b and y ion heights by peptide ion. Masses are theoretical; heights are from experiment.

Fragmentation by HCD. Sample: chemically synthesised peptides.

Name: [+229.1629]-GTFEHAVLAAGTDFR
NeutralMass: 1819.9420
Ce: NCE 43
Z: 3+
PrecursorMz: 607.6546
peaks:
- 175.119: 15 y1
- 287.192: 2 b1
- 322.187: 67 y2
- 388.239: 11 b2
- 401.208: 100 b5++
- 436.727: 26 b6++
- 486.261: 4 b7++
- 535.308: 18 b3
- 595.283: 3 y5
- 664.350: 78 b4
- 666.321: 7 y6
- 737.358: 9 y7
- 801.409: 2 b5
- 850.442: 8 y8
- 949.510: 4 y9
- 1020.547: 3 y10

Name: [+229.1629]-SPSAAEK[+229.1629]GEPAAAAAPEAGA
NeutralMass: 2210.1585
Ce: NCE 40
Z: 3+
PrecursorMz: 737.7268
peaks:
- 147.076: 11 y2
- 218.114: 7 y3
- 317.202: 25 b1
- 347.156: 2 y4
- 444.209: 27 y5
- 501.287: 4 b3
- 515.246: 4 y6
- 565.335: 23 b7++
- 572.324: 11 b4
- 593.845: 12 b8++
- 643.361: 6 b5
- 658.367: 100 b9++
- 706.893: 9 b10++
- 742.411: 50 b11++
- 772.404: 7 b6
- 777.930: 72 b12++
- 813.449: 73 b13++
- 848.967: 46 b14++
- 884.486: 16 b15++
- 1315.726: 4 b9

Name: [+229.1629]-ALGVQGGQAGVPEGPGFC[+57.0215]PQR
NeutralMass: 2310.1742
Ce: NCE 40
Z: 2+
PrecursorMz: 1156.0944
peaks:
- 175.119: 23 y1
- 301.207: 87 b1
- 303.178: 2 y2
- 400.230: 25 y3
- 414.291: 47 b2
- 471.313: 100 b3
- 560.261: 10 y4
- 570.381: 46 b4
- 698.440: 34 b5
- 707.329: 4 y5
- 755.461: 14 b6
- 764.351: 4 y6
- 812.483: 15 b7
- 861.404: 16 y7
- 918.425: 78 y8
- 940.541: 22 b8
- 1011.578: 19 b9
- 1047.468: 4 y9
- 1068.600: 40 b10
- 1144.520: 66 y10
- 1167.668: 15 b11
- 1243.589: 5 y11
- 1300.610: 18 y12
- 1371.647: 14 y13
- 1393.764: 3 b13
- 1499.706: 4 y14
- 1556.727: 8 y15
- 1613.749: 21 y16
- 1741.807: 11 y17
- 1840.876: 3 y18
- 1897.897: 10 y19

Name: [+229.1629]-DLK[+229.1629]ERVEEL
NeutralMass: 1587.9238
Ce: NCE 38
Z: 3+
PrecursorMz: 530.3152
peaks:
- 132.102: 47 y1
- 261.145: 7 y2
- 345.197: 80 b1
- 408.273: 86 b3++
- 458.281: 12 b2
- 472.794: 88 b4++
- 550.845: 12 b5++
- 566.332: 39 y7++
- 600.379: 3 b6++
- 622.874: 100 y8++
- 645.357: 24 y5
- 664.901: 7 b7++
- 729.422: 7 b8++
- 774.399: 5 y6

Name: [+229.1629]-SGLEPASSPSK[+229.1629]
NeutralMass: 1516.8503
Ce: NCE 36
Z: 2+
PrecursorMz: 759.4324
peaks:
- 317.202: 15 b1
- 374.224: 16 b2
- 376.276: 15 y1
- 403.234: 1 y6++
- 451.761: 2 y7++
- 487.308: 35 b3
- 560.361: 53 y3
- 616.350: 98 b4
- 647.393: 23 y4
- 713.403: 7 b5
- 734.425: 19 y5
- 784.440: 13 b6
- 805.462: 6 y6
- 871.472: 12 b7
- 902.514: 100 y7
- 958.504: 18 b8
- 1031.557: 12 y8
- 1142.589: 3 b10
- 1144.641: 4 y9
- 1201.663: 9 y10

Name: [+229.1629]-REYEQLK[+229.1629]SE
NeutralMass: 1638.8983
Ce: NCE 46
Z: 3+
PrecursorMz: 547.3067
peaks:
- 148.060: 36 y1
- 193.639: 29 b1++
- 235.092: 31 y2
- 258.161: 31 b2++
- 339.692: 13 b3++
- 386.271: 64 b1
- 404.214: 71 b4++
- 468.243: 78 b5++
- 515.314: 18 b2
- 524.785: 16 b6++
- 592.350: 98 y3
- 678.377: 22 b3
- 705.434: 44 y4
- 807.420: 100 b4
- 833.493: 18 y5
- 935.478: 76 b5
- 1048.562: 44 b6

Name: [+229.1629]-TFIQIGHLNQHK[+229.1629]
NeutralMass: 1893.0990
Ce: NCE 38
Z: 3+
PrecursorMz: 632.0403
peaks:
- 257.171: 7 y2++
- 331.218: 17 b1
- 376.276: 76 y1
- 378.222: 6 y4++
- 434.764: 14 y5++
- 478.286: 36 b2
- 503.293: 9 y6++
- 513.335: 77 y2
- 513.800: 49 b7++
- 531.804: 6 y7++
- 570.342: 15 b8++
- 588.346: 4 y8++
- 591.370: 53 b3
- 627.364: 17 b9++
- 641.393: 18 y3
- 652.375: 3 y9++
- 719.429: 88 b4
- 755.436: 56 y4
- 832.513: 37 b5
- 868.520: 29 y5
- 889.534: 100 b6
- 1005.579: 4 y6
- 1026.593: 9 b7
- 1062.601: 10 y7

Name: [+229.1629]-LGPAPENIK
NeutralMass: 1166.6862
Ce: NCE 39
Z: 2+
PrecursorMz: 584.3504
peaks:
- 147.113: 26 y1
- 260.197: 12 y2
- 343.254: 15 b1
- 374.240: 8 y3
- 400.276: 15 b2
- 497.328: 3 b3
- 503.282: 1 y4
- 568.366: 100 b4
- 600.335: 12 y5
- 665.418: 2 b5
- 768.425: 1 y7
- 794.461: 31 b6
- 825.446: 4 y8
- 908.504: 50 b7
- 1021.588: 5 b8

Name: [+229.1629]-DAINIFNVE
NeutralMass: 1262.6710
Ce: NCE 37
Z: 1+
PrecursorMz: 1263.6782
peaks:
- 345.197: 28 b1
- 416.234: 47 b2
- 529.318: 37 b3
- 643.361: 100 b4
- 756.445: 24 b5
- 903.514: 10 b6
- 1017.557: 9 b7

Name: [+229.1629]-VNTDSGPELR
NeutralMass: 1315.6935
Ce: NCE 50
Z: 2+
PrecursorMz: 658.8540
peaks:
- 175.119: 100 y1
- 288.203: 74 y2
- 329.239: 36 b1
- 443.282: 21 b2
- 514.298: 7 y4
- 544.329: 11 b3
- 571.320: 7 y5
- 658.352: 42 y6
- 659.356: 55 b4
- 746.388: 13 b5
- 773.379: 2 y7
- 803.410: 20 b6

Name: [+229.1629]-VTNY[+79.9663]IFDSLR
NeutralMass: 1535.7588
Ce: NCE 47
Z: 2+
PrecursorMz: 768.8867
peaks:
- 175.119: 100 y1
- 288.203: 14 y2
- 329.239: 57 b1
- 375.235: 98 y3
- 430.286: 25 b2
- 490.262: 7 y4
- 544.329: 56 b3
- 637.330: 5 y5
- 750.414: 3 y6
- 787.359: 22 b4
- 900.443: 4 b5
- 1107.487: 1 y8

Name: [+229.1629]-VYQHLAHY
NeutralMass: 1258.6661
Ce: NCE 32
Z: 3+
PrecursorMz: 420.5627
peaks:
- 182.081: 29 y1
- 319.140: 34 y2
- 320.664: 9 y5++
- 329.239: 50 b1
- 379.213: 63 b4++
- 390.177: 17 y3
- 435.755: 18 b5++
- 471.274: 17 b6++
- 492.302: 57 b2
- 503.261: 16 y4
- 539.803: 2 b7++
- 620.361: 100 b3
- 640.320: 13 y5
- 757.419: 31 b4
- 768.379: 1 y6
- 870.503: 17 b5
- 941.541: 17 b6

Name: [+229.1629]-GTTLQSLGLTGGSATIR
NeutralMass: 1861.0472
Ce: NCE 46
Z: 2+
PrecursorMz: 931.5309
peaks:
- 175.119: 100 y1
- 287.192: 48 b1
- 288.203: 17 y2
- 388.239: 64 b2
- 389.251: 13 y3
- 460.288: 11 y4
- 489.287: 95 b3
- 547.320: 5 y5
- 602.371: 56 b4
- 604.341: 5 y6
- 661.363: 13 y7
- 730.430: 53 b5
- 762.410: 9 y8
- 817.462: 39 b6
- 875.495: 4 y9
- 930.546: 11 b7
- 932.516: 12 y10
- 987.567: 27 b8
- 1045.600: 6 y11
- 1100.651: 3 b9
- 1132.632: 8 y12
- 1201.699: 1 b10
- 1260.691: 4 y13
- 1373.775: 3 y14